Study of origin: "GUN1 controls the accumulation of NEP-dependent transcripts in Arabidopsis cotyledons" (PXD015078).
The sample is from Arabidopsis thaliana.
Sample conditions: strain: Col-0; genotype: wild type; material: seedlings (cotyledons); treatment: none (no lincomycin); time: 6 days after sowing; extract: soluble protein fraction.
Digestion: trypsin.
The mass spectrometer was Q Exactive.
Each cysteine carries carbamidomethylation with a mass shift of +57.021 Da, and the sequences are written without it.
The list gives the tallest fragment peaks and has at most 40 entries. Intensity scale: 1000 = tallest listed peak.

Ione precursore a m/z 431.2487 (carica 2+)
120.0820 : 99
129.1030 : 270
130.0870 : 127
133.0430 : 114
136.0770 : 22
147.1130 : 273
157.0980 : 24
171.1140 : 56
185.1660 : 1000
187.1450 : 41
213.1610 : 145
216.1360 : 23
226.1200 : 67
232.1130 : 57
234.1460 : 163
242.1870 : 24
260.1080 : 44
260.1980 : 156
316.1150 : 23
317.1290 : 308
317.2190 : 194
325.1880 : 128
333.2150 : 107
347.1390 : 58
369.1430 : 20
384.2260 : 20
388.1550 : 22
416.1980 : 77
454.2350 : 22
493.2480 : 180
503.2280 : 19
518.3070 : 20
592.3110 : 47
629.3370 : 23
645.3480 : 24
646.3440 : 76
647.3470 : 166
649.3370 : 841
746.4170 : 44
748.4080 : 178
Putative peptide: LVGVCVSK
Est. probability: 99%
Elemental formula: C37H68N10O11S; Calculated mass: 860.4790 Da; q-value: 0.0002; Measured neutral mass: 860.483 Da; Residues the ladder does not order: none
Labelled peaks:
y1-18	129.1030
y1-17	130.0870
imm(C(cam))	133.0430
y1	147.1130
int VG	157.0980
a2	185.1660
b2	213.1610
y2-18	216.1360
int VC-28	232.1130
y2	234.1460
a3	242.1870
int VC	260.1080
int GVC	317.1290
y3	333.2150
int CVS	347.1390
int VGVC	416.1980
y4	493.2480
y5	592.3110
y6	649.3370
y7	748.4080